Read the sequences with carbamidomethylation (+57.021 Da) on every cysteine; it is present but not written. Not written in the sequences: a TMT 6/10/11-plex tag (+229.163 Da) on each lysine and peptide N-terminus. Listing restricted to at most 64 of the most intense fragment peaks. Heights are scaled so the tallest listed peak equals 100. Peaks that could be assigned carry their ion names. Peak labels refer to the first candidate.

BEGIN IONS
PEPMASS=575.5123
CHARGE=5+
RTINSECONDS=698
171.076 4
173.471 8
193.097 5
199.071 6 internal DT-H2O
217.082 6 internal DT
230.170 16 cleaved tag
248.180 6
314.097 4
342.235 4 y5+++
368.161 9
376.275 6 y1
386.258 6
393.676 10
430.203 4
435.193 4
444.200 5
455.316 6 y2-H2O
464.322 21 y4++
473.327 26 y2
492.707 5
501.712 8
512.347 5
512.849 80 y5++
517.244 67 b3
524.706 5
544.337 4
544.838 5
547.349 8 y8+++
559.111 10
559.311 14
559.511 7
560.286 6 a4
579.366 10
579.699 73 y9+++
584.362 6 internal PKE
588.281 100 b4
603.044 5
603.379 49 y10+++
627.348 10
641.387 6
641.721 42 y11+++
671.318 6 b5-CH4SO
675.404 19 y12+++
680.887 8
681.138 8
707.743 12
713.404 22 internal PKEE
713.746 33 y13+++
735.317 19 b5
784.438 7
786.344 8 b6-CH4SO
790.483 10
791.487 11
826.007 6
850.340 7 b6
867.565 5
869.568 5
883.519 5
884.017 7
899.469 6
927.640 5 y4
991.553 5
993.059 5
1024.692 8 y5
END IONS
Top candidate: DGDAM[+15.9949]DTDAPKEEPPKPK
Confidence: 99%
PTMs: oxidation on M5; Precursor mass error: -1.7 ppm; Matched intensity: 71%; Taxon: Chaetomium thermophilum

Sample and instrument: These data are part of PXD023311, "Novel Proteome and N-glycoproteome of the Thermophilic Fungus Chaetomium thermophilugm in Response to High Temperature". The sample was prepared from Thermochaetoides thermophila. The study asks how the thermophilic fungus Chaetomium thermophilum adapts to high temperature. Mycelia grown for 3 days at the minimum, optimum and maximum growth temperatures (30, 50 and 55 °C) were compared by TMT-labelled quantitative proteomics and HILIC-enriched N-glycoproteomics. The peptides come from proteins digested with trypsin. Run on Q Exactive Plus, fragmented with HCD.